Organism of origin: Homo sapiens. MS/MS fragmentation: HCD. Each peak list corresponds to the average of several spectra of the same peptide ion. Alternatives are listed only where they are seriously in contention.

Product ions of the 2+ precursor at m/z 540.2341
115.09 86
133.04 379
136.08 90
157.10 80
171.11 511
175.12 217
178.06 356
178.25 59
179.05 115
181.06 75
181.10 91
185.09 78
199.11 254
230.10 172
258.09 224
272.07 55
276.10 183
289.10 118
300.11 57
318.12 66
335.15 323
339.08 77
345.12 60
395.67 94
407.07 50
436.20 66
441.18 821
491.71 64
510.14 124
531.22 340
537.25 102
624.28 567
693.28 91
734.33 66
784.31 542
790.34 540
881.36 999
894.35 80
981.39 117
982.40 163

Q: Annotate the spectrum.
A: 175.12 is y1 +R, 335.15 is y2 +C[Carbamidomethyl], 436.20 is y3 +T, 537.25 is y4 +T, 624.28 is y5 +S, 784.31 is y6 +C[Carbamidomethyl], 881.36 is y7 +P, 441.18 is y7++, 982.40 is y8 +T, 491.71 is y8++, 199.11 is b2 +PT, 318.12 is y2-NH3, 181.10 is b2-H2O, 171.11 is a2, 230.10 is int PC[Carbamidomethyl]-CO, 258.09 is int PC[Carbamidomethyl], 345.12 is int PC[Carbamidomethyl]S, 133.04 is imm(C(cam))

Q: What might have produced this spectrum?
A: PTPC[Carbamidomethyl]STTC[Carbamidomethyl]R (firm, 99%)